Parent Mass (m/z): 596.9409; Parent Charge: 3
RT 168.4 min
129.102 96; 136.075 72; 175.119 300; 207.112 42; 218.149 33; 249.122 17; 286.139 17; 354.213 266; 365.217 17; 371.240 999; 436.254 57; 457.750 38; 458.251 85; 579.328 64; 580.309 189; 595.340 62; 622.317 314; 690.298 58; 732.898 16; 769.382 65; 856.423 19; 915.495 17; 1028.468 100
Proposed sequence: STGEVMGVGDSFGEAFAK, 90%
PTMs: none
Formula: C77H117N19O28S
Calculated monoisotopic mass: 1787.8036 Da
Backbone bonds with an ion: 7 of 17
Organism: Pseudomonas putida
Neutral mass: 1787.801 Da
Stretches of unproven order: S1-V8, G9-D10, G13-E14, A17-K18
Fragment matches: y1-H2O at 129.102, y2 at 218.149, internal-GEV at 286.139, y3 at 365.217, y4 at 436.254, y6 at 622.317, y7 at 769.382, y8 at 856.423, y10 at 1028.468

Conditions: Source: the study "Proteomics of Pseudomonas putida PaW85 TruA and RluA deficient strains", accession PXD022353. The sample is from Pseudomonas putida KT2440. Experimental condition: strain: PaW85 (KT2440 isogenic); material: whole cells; genotype: truA deletion; medium: M9 glucose + casamino acids; time: mid-log phase. Enzyme: trypsin. Instrument used: LTQ Orbitrap XL.